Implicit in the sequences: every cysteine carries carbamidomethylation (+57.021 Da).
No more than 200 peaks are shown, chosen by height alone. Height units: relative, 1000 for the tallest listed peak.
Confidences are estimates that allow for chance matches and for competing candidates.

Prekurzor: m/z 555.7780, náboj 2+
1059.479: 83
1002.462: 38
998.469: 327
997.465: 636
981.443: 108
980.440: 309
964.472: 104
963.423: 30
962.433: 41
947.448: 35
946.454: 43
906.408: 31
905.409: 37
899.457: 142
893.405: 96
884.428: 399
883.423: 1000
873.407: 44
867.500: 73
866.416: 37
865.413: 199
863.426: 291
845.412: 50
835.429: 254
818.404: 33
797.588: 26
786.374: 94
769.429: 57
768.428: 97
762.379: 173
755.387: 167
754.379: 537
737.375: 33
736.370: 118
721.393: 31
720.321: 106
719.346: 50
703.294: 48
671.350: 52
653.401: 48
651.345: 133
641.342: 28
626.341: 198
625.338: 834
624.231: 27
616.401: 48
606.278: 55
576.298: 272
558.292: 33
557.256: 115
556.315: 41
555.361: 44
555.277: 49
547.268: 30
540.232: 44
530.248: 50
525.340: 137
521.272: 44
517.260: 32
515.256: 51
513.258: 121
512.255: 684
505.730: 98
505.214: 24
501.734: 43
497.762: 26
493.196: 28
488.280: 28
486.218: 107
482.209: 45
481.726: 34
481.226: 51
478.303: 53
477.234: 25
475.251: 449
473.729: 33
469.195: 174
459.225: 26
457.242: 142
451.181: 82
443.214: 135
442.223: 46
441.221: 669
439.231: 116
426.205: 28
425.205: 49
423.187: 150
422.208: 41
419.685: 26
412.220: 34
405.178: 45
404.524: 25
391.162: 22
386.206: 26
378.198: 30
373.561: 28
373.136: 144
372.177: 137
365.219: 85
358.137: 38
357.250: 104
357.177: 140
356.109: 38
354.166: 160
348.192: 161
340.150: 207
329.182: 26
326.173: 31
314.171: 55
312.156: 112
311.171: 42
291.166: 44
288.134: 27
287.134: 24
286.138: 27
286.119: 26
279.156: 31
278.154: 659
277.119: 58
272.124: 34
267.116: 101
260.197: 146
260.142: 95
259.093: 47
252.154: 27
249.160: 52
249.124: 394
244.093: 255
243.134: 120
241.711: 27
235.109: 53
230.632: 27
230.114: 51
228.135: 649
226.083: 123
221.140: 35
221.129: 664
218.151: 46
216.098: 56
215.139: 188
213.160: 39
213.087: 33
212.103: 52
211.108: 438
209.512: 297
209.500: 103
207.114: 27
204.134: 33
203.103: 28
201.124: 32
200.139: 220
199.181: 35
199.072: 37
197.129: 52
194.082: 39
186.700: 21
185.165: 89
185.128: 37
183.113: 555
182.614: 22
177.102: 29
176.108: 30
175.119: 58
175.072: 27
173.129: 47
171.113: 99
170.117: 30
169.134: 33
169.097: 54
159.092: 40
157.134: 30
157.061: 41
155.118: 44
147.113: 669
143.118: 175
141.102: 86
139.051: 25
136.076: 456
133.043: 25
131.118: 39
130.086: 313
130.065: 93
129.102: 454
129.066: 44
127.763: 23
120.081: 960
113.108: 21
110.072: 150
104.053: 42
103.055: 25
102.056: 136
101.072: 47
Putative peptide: LNEELAYMK 99%
Elemental formula: C49H79N11O16S
Mass error: -1.1 ppm
Explained intensity: 54%
Bonds covered: 8 of 8
Observed mass: 1109.541 Da
Peaks accounted for: imm E (102.056), imm M (104.053), y1-H2O (129.102), y1-NH3 (130.086), imm Y (136.076), y1 (147.113), internal LA-CO (157.134), internal LA (185.128), a2 (200.139), internal AY-CO (207.114), b2-NH3 (211.108), internal EL-CO (215.139), internal NE-CO (216.098), internal NE-H2O (226.083), b2 (228.135), internal AY (235.109), internal EL (243.134), internal NE (244.093), internal EE (259.093), y2-H2O (260.142), y2 (278.154), y2 13C (279.156), internal ELA (314.171), a3 (329.182), b3-NH3 (340.150), internal LAY (348.192), internal EEL-H2O (354.166), b3 (357.177), internal EEL (372.177), internal NEE (373.136), y3 (441.221), y3 13C (442.223), internal EELA (443.214), b4-NH3 (469.195), internal ELAY (477.234), b4 (486.218), y4 (512.255), y4 13C (513.258), p-NH3^2 (547.268), y5 (625.338), y5 13C (626.341), y6-H2O (736.370), y6-H2O 13C (737.375), y6 (754.379), y6 13C (755.387), y7-H2O (865.413), y7-H2O 13C (866.416), y7 (883.423), y7 13C (884.428), y8-NH3 (980.440), y8-NH3 13C (981.443), y8 (997.465), y8 13C (998.469)
Probably co-isolated: TFTWTPSSGK, 2+, precursor 556.28. Ions: y2 (204.134), b2 (249.124), y3 (291.166), y4 (378.198), y5 (475.251), y6 (576.298), y7 (762.379), y8 (863.426)

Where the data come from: Sample species: Homo sapiens. Saliva lysed in guanidine/TCEP/chloroacetamide, heated, sonicated, digested with LysC and trypsin, C18 Sep-Pak desalted; 2 h nano-LC on 50 cm C18 column, Q Exactive HF, positive mode, top12 DDA HCD. Recorded for this sample: material: stimulated saliva; extract: LysC and trypsin digest; method: nano-LC C18 reversed phase, Q Exactive HF, top12 DDA HCD. Ions fragmented via HCD.